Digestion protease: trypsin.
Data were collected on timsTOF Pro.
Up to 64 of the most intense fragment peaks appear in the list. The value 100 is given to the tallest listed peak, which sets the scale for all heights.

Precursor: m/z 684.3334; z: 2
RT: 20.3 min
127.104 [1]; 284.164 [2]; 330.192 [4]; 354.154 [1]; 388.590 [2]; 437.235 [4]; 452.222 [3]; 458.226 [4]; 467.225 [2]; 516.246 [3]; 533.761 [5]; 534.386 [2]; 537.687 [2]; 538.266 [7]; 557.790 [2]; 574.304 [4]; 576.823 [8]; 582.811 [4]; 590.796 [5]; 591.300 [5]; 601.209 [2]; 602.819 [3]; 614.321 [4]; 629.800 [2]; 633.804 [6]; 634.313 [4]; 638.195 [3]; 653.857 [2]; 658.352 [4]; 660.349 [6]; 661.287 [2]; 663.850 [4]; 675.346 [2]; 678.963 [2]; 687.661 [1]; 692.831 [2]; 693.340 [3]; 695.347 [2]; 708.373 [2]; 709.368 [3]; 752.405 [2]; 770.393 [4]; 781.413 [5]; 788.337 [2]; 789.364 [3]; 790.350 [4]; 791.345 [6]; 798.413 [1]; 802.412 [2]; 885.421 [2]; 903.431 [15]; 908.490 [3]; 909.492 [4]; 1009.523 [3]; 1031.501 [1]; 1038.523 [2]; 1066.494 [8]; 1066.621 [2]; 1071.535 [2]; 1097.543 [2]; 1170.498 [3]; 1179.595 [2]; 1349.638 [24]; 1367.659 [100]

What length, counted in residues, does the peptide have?
It contains 11 residues.

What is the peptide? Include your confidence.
{"TSLYIDHAEYR": "firm, 99%"}

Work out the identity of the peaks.
mz,ion
1367.659,p+
903.431,y7+
1066.494,y8+
538.266,y4+
633.804,y10++
533.761,y8++
790.350,y6+
452.222,y7++
693.340,b6+
467.225,y3+
675.346,b6-H2O+
1179.595,y9+
284.164,b3-H2O+
885.421,y7-H2O+

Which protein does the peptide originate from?
CMP/dCMP-type deaminase domain-containing protein (A0A8K9V9G2, Oncorhynchus mykiss), residues 73 to 83.

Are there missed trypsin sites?
No missed sites.

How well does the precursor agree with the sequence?
Error in ppm: +0.4 (calculated m/z 684.3331).

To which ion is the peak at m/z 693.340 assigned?
The annotation at m/z 693.340 is b6+, which stands for the first 6 residues (TSLYID), charge 1+.